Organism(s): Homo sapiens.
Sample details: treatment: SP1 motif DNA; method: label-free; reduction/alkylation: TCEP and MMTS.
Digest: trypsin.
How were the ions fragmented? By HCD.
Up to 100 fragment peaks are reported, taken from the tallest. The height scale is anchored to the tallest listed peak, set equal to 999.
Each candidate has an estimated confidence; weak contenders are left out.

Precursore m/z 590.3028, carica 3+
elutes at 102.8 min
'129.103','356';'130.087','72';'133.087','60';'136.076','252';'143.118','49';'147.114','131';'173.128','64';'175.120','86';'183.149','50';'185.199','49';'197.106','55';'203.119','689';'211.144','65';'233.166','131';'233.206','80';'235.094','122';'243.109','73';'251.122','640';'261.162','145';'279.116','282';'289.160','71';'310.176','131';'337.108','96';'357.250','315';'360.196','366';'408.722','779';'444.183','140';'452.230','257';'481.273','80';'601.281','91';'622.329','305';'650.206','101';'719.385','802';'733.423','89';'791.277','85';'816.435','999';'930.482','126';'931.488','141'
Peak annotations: 175.120 -> y1, 289.160 -> y3, 452.230 -> y4, 622.329 -> y6, 719.385 -> y7, 360.196 -> y7++, 816.435 -> y8, 408.722 -> y8++, 930.482 -> y9, 279.116 -> b2, 251.122 -> a2, 233.166 -> internal LF-CO, 243.109 -> internal QN, 261.162 -> internal LF, 136.076 -> immonium Y, 931.488 -> y9 isotope
Sequence: FMLFATQNPPGLYGGR
Estimated probability: 99%
Alternatives: none
Mods: none; Chemical formula: C82H121N21O21S; Mass error: +5.6 ppm; Backbone bonds with an ion: 8 of 15; Measured neutral mass: 1767.887 Da; Residues whose order the peaks leave open: F1-M2, L3-Q7, G11-L12